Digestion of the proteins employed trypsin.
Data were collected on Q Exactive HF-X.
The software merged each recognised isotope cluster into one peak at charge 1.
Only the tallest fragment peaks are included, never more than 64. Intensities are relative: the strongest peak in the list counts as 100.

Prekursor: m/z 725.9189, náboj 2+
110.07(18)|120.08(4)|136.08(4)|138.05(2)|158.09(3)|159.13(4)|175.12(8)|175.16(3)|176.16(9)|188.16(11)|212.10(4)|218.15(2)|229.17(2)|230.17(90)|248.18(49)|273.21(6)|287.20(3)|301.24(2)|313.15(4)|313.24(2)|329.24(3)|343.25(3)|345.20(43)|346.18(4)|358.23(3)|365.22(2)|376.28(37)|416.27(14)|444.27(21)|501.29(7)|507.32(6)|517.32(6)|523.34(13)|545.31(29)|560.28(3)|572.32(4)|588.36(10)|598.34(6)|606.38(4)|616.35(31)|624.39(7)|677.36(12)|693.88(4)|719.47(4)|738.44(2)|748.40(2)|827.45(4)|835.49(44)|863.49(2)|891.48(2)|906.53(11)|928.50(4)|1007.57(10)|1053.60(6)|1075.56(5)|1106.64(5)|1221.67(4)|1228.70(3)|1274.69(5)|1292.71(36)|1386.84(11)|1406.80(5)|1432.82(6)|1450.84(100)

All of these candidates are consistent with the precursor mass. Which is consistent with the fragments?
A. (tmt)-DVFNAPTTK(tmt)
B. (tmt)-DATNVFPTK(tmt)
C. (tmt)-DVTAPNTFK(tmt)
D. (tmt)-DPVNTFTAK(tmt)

Answer: C
Per candidate, the matched b and y ions number 6 for A, 4 for B, 15 for C and 4 for D.

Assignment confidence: 0.99
Assigned peaks: 120.08: immonium F; 230.17: whole tag; 313.15: int(PNT); 345.20: b1; 376.28: y1; 416.27: a2; 444.27: b2; 517.32: a3; 523.34: y2; 545.31: b3; 588.36: a4; 598.34: b4-H2O; 606.38: y3-H2O; 616.35: b4; 624.39: y3; 738.44: y4; 827.45: b6; 835.49: y5; 906.53: y6; 928.50: b7; 1007.57: y7; 1075.56: b8; 1106.64: y8; 1450.84: p